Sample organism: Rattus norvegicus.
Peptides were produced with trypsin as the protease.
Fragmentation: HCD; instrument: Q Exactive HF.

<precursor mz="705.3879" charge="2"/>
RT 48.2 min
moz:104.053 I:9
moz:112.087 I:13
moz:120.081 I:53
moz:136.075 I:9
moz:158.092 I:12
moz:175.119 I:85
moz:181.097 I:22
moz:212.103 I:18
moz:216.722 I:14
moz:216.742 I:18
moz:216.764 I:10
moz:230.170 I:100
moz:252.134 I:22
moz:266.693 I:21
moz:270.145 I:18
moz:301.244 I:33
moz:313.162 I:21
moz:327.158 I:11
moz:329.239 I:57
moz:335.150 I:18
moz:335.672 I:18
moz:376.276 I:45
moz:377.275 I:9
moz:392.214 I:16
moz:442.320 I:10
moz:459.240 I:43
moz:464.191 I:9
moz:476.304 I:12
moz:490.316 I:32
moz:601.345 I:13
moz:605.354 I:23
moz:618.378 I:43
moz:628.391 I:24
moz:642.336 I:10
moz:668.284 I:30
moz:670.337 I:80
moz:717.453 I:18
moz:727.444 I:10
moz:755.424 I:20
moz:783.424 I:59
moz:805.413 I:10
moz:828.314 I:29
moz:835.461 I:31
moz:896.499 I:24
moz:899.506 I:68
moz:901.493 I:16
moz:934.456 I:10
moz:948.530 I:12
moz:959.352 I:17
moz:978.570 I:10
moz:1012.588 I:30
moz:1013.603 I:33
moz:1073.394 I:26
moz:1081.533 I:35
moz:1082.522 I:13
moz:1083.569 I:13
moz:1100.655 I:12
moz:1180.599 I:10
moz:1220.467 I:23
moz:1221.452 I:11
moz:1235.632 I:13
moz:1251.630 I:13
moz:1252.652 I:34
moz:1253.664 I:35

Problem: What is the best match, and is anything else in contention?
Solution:
- [TMT6plex]-VFEVMLATDR, almost certain

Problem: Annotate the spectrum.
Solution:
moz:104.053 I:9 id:immonium M
moz:112.087 I:13 id:immonium R-NH3
moz:120.081 I:53 id:immonium F
moz:136.075 I:9 id:none
moz:158.092 I:12 id:y1-NH3
moz:175.119 I:85 id:y1
moz:181.097 I:22 id:none
moz:212.103 I:18 id:none
moz:216.722 I:14 id:none
moz:216.742 I:18 id:none
moz:216.764 I:10 id:none
moz:230.170 I:100 id:intact tag
moz:252.134 I:22 id:none
moz:266.693 I:21 id:none
moz:270.145 I:18 id:none
moz:301.244 I:33 id:a1
moz:313.162 I:21 id:none
moz:327.158 I:11 id:none
moz:329.239 I:57 id:b1
moz:335.150 I:18 id:none
moz:335.672 I:18 id:none
moz:376.276 I:45 id:none
moz:377.275 I:9 id:none
moz:392.214 I:16 id:none
moz:442.320 I:10 id:none
moz:459.240 I:43 id:none
moz:464.191 I:9 id:none
moz:476.304 I:12 id:b2
moz:490.316 I:32 id:none
moz:601.345 I:13 id:none
moz:605.354 I:23 id:b3
moz:618.378 I:43 id:none
moz:628.391 I:24 id:none
moz:642.336 I:10 id:none
moz:668.284 I:30 id:none
moz:670.337 I:80 id:none
moz:717.453 I:18 id:none
moz:727.444 I:10 id:none
moz:755.424 I:20 id:none
moz:783.424 I:59 id:none
moz:805.413 I:10 id:y7
moz:828.314 I:29 id:none
moz:835.461 I:31 id:b5
moz:896.499 I:24 id:none
moz:899.506 I:68 id:none
moz:901.493 I:16 id:none
moz:934.456 I:10 id:y8
moz:948.530 I:12 id:b6
moz:959.352 I:17 id:none
moz:978.570 I:10 id:none
moz:1012.588 I:30 id:none
moz:1013.603 I:33 id:none
moz:1073.394 I:26 id:none
moz:1081.533 I:35 id:y9
moz:1082.522 I:13 id:none
moz:1083.569 I:13 id:none
moz:1100.655 I:12 id:none
moz:1180.599 I:10 id:none
moz:1220.467 I:23 id:none
moz:1221.452 I:11 id:none
moz:1235.632 I:13 id:b9
moz:1251.630 I:13 id:none
moz:1252.652 I:34 id:none
moz:1253.664 I:35 id:none

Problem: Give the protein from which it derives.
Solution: Protein-L-isoaspartate(D-aspartate) O-methyltransferase (Pcmt1, P22062), residues 28 to 37.

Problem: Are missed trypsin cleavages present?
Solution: No, none.

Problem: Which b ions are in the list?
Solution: b1, b2, b3, b5, b6 and b9.

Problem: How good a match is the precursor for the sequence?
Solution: That is an error of +1.8 ppm, since the calculated m/z is 705.3866.